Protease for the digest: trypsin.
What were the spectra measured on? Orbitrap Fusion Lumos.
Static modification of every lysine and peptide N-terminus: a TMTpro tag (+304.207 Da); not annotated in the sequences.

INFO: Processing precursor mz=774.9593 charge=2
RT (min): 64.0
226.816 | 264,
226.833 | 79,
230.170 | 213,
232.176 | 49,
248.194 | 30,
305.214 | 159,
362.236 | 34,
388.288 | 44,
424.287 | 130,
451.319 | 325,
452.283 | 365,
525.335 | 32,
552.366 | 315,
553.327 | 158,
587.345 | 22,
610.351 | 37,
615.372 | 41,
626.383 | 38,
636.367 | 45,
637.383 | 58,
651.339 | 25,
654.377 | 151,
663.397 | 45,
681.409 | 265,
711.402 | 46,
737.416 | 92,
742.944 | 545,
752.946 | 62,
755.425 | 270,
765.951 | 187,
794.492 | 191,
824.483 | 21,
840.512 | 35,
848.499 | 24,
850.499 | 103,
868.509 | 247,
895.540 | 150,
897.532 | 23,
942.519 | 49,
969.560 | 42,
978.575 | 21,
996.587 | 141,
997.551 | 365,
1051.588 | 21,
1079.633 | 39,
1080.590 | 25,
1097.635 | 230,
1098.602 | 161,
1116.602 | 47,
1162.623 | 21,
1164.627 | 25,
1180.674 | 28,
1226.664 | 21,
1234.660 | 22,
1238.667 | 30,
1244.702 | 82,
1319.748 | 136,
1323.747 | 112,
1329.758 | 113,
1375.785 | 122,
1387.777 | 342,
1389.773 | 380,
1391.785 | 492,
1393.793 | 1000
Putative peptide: FTTTLETK
Estimated confidence: confident, 99%
Elemental formula: C58[13C]14H119N11[15N]4O21
Calculated monoisotopic mass: 1547.9056 Da
Error: -1.0 ppm
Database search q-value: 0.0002
Neutral mass: 1547.904 Da
Interpreted peaks:
ion	m/z
y1+	451.319
y2+	552.366
y3+	681.409
y4+	794.492
y5+	895.540
y6+	996.587
y7+	1097.635
b1+	452.283
b2+	553.327
b3+	654.377
b4+	755.425
b5+	868.509
b6+	997.551
b7+	1098.602
y3-H2O+	663.397
y6-H2O+	978.575
y7-H2O+	1079.633
b3-H2O+	636.367
b4-H2O+	737.416
b5-H2O+	850.499
b7-H2O+	1080.590
a1+	424.287
a2+	525.335
a3+	626.383
a5+	840.512
a6+	969.560
precursor-H2O++	765.951
cleaved tag	305.214